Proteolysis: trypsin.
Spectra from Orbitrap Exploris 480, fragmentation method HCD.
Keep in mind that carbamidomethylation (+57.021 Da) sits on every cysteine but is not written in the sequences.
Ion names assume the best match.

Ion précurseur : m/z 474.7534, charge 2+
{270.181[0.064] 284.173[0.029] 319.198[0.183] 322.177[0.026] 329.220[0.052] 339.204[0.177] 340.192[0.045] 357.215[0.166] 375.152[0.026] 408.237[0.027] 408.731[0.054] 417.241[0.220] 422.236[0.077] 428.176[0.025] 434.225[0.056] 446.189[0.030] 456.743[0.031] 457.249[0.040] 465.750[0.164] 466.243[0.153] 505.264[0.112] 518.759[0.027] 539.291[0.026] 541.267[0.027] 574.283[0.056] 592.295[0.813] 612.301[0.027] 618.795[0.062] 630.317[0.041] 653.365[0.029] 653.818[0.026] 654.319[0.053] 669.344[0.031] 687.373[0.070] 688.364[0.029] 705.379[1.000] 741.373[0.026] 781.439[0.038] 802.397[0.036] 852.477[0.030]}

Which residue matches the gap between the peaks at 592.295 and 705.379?
The step is 113.084; leucine or isoleucine (L/I) has residue mass 113.084 and matches it.

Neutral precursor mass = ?
Neutral mass: 947.492 Da; formula: (m/z − 1.00728) × 2.

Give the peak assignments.
319.20 [y3], 329.22 [a3], 339.20 [b3-18], 357.22 [b3], 375.15 [internal-SADT], 408.24 [y8-18^2+], 408.73 [y8-17^2+], 417.24 [y8^2+], 434.23 [y4], 465.75 [prec-18^2+], 466.24 [prec-17^2+], 505.26 [y5], 574.28 [y6-18], 592.30 [y6], 612.30 [b6-18], 630.32 [b6], 687.37 [y7-18], 705.38 [y7], 802.40 [b8]

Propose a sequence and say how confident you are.
DKLSADTAK (0.99)